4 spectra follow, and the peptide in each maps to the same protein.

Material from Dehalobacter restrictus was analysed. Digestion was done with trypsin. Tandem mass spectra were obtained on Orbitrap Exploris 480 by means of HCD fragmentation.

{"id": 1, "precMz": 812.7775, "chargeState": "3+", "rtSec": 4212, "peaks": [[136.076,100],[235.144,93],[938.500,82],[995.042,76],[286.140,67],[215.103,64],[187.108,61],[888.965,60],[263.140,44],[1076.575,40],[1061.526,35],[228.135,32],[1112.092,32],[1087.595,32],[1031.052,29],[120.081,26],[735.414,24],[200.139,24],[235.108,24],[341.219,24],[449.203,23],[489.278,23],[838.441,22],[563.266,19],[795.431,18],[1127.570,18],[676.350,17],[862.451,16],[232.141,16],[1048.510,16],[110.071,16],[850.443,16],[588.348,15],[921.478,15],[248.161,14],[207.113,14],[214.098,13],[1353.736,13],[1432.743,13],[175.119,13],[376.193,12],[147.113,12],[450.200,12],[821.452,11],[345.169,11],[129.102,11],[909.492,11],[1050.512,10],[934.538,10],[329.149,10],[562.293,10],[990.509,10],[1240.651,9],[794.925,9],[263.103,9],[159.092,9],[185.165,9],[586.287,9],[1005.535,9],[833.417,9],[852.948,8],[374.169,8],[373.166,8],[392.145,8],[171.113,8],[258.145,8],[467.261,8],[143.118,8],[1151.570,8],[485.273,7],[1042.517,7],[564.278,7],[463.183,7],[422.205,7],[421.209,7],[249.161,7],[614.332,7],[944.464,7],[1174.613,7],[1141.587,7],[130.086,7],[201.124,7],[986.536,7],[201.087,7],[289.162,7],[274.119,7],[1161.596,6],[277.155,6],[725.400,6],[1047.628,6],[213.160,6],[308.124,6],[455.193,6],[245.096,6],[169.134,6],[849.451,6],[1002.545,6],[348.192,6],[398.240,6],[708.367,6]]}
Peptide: YVLGSVLDHVLLHQSVIGEETK
Est. probability: 99%
Matched peaks:
- immonium H, 110.071
- y1-H2O, 129.102
- y1-NH3, 130.086
- immonium Y, 136.076
- y1, 147.113
- a2, 235.144
- y2, 248.161
- int LGS, 258.145
- b2, 263.140
- y5, 563.266
- y6, 676.350
- y20^3+, 725.400
- y14^2+, 795.431
- y15^2+, 852.948
- y8, 862.451
- y16^2+, 909.492
- y9, 990.509
- y18^2+, 1002.545
- y19^2+, 1031.052
- y20^2+, 1087.595
- y10, 1127.570
- y11, 1240.651
- y12, 1353.736

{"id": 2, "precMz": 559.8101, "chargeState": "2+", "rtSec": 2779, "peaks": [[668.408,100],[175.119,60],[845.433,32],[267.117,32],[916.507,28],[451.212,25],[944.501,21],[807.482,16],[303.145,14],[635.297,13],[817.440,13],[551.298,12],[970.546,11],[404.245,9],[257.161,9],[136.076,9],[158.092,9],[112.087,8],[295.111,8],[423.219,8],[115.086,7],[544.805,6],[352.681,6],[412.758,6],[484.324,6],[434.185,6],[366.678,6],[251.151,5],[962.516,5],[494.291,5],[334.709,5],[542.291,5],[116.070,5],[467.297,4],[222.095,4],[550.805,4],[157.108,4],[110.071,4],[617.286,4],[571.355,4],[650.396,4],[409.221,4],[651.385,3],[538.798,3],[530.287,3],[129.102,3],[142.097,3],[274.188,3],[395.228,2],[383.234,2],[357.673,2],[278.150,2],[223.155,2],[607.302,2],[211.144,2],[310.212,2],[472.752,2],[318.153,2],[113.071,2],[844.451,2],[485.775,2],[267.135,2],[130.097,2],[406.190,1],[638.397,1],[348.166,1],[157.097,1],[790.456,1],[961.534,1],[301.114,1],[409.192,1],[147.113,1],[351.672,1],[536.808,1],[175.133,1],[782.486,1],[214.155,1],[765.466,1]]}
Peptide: MYRPSPLVR
Est. probability: 99%
Matched peaks:
- immonium R-NH3, 112.087
- immonium Y, 136.076
- y1-H2O, 157.108
- y1-NH3, 158.092
- y1, 175.119
- int PL, 211.144
- y2-NH3, 257.161
- a2, 267.117
- y2, 274.188
- b2, 295.111
- int PLV, 310.212
- b5^2+, 318.153
- y6^2+, 334.709
- b6-H2O^2+, 357.673
- b6^2+, 366.678
- int PSPL, 395.228
- y7-NH3^2+, 404.245
- y7^2+, 412.758
- b7^2+, 423.219
- b3-NH3, 434.185
- b3, 451.212
- y4-NH3, 467.297
- b8^2+, 472.752
- y4, 484.324
- y8-NH3^2+, 485.775
- y8^2+, 494.291
- parent-H2O^2+, 550.805
- parent-NH3^2+, 551.298
- y5, 571.355
- a5, 607.302
- b5-H2O, 617.286
- b5, 635.297
- y6-H2O, 650.396
- y6-NH3, 651.385
- y6, 668.408
- y7-NH3, 807.482
- a7, 817.440
- b7, 845.433
- a8, 916.507
- b8, 944.501
- y8-NH3, 970.546

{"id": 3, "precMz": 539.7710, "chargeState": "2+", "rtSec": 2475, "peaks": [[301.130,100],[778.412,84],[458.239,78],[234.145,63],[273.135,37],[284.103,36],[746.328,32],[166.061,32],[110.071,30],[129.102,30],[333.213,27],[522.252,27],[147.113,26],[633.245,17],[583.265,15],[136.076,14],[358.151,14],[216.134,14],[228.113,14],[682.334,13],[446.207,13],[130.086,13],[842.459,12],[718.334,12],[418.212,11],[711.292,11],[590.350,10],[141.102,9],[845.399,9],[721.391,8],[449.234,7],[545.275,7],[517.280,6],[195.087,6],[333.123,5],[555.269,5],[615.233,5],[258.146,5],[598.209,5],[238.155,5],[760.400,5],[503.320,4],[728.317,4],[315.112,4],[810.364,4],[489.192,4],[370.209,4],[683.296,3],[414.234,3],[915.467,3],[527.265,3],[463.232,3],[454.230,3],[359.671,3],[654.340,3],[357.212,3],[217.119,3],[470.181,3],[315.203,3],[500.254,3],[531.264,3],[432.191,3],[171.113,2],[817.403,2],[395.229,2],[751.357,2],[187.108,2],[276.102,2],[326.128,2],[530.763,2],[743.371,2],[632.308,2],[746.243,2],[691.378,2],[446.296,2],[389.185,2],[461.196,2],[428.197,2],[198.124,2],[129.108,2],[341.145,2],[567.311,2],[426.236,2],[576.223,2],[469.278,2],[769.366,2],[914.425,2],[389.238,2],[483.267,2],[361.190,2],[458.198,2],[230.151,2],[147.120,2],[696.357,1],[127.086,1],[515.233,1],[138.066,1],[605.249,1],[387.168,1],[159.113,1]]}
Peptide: YHGMSGIVSK
Est. probability: 99%
Matched peaks:
- immonium H, 110.071
- y1-H2O, 129.102
- y1-NH3, 130.086
- immonium Y, 136.076
- y1, 147.113
- int VS-CO, 159.113
- int GI, 171.113
- int VS, 187.108
- int HG, 195.087
- y2-H2O, 216.134
- y2-NH3, 217.119
- y2, 234.145
- int SGI, 258.146
- a2, 273.135
- int GMS, 276.102
- b2, 301.130
- y3-H2O, 315.203
- int HGM, 326.128
- int GMSG, 333.123
- y3, 333.213
- int SGIV, 357.212
- b3, 358.151
- int MSGI, 389.185
- y4, 446.296
- y9-H2O^2+, 449.234
- y9^2+, 458.239
- a4, 461.196
- b4, 489.192
- y5, 503.320
- parent-H2O^2+, 530.763
- parent-H2O^2+ isotope, 531.264
- b5, 576.223
- y6, 590.350
- a6, 605.249
- b6-H2O, 615.233
- b6, 633.245
- a7, 718.334
- y7, 721.391
- b7-H2O, 728.317
- b7, 746.328
- y8-H2O, 760.400
- y8, 778.412
- a8, 817.403
- b8, 845.399
- b9-H2O, 914.425
- y9, 915.467

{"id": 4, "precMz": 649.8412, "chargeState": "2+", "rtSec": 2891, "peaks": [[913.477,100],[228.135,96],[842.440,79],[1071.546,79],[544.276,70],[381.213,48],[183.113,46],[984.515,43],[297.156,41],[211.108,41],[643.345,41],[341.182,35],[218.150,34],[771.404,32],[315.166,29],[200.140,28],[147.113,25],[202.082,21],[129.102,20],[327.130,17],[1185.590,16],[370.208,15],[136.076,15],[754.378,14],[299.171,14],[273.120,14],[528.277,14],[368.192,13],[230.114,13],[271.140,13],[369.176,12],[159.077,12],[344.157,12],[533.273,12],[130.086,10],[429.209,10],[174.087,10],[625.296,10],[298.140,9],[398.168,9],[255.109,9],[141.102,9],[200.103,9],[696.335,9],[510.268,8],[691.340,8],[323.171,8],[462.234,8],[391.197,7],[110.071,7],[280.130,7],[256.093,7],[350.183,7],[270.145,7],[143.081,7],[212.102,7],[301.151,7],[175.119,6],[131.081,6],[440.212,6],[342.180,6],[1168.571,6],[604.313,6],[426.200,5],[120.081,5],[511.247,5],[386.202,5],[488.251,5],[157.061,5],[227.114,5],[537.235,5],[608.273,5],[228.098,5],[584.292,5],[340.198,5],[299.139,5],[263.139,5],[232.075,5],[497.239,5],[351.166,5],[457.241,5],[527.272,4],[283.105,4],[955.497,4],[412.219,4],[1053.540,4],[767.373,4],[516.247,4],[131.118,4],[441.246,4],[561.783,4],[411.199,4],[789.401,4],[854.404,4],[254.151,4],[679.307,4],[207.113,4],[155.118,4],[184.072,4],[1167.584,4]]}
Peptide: LNSAAAQVYYAK
Est. probability: 99%
Matched peaks:
- y1-H2O, 129.102
- y1-NH3, 130.086
- int SA-CO, 131.081
- immonium Y, 136.076
- int AA, 143.081
- y1, 147.113
- int SA, 159.077
- int NS-CO, 174.087
- int NS-H2O, 184.072
- int AQ, 200.103
- a2, 200.140
- int NS, 202.082
- b2-NH3, 211.108
- int SAA-H2O, 212.102
- y2, 218.150
- b2, 228.135
- int SAA, 230.114
- int NSA-H2O, 255.109
- int VY, 263.139
- int AAQ, 271.140
- int NSA, 273.120
- b3-H2O, 297.156
- b3-NH3, 298.140
- int AQV, 299.171
- int SAAA, 301.151
- b3, 315.166
- int AAAQ, 342.180
- int NSAA, 344.157
- b4-H2O, 368.192
- b4-NH3, 369.176
- int AAQV, 370.208
- y3, 381.213
- b4, 386.202
- int QVY, 391.197
- int YYA, 398.168
- int VYY, 426.200
- b5-NH3, 440.212
- b5, 457.241
- int AQVY, 462.234
- int VYYA, 497.239
- b6-H2O, 510.268
- b6-NH3, 511.247
- y10-H2O^2+, 527.272
- b6, 528.277
- y4, 544.276
- y11-H2O^2+, 584.292
- y5, 643.345
- y6-NH3, 754.378
- y6, 771.404
- y7, 842.440
- y8, 913.477
- y9, 984.515
- y10-H2O, 1053.540
- y10, 1071.546
- y11-H2O, 1167.584
- y11-NH3, 1168.571
- y11, 1185.590

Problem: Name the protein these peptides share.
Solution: tryptophan synthase (GQ588_08295, A0A857DH23).

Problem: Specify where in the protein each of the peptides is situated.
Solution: MYRPSPLVR (79-87), LNSAAAQVYYAK (116-127), YVLGSVLDHVLLHQSVIGEETK (228-249), YHGMSGIVSK (343-352).

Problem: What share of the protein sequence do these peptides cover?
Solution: The sequence coverage is 53 of 456 residues, equal to 12%.